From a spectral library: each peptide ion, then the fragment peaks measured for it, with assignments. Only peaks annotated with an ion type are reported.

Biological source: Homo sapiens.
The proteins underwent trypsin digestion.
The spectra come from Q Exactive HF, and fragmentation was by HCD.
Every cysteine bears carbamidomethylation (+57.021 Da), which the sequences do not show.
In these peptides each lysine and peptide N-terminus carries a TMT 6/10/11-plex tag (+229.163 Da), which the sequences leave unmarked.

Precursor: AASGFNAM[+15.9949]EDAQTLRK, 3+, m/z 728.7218
120.08:22 imm. F / 200.10:4 int(AQ) / 230.17:100 cleaved tag / 262.12:5 int(FN)
273.21:22 a1 / 301.21:33 b1 / 323.23:4 y3^2 / 344.25:10 a2
372.24:23 b2 / 376.28:32 y1 / 431.28:6 a3 / 459.28:16 b3
473.31:80 y6^2 / 515.35:12 y2-17 / 516.30:31 b4 / 530.82:11 y7^2
595.34:7 y8^2 / 628.43:12 y3-17 / 635.37:22 a5 / 663.37:28 b5
707.39:45 prec-64^3 / 749.41:11 a6 / 777.41:33 b6 / 820.45:5 a7
848.45:21 b7 / 857.54:7 y5-17 / 928.58:7 y6-17 / 931.48:7 b8-64
945.60:18 y6 / 1043.60:5 y7-17 / 1060.53:5 b9-64 / 1060.63:7 y7
1175.55:17 b10-64 / 1189.68:7 y8 / 1272.71:12 y9-64 / 1343.75:6 y10-64
1457.79:5 y11-64
Assignment confidence: very strong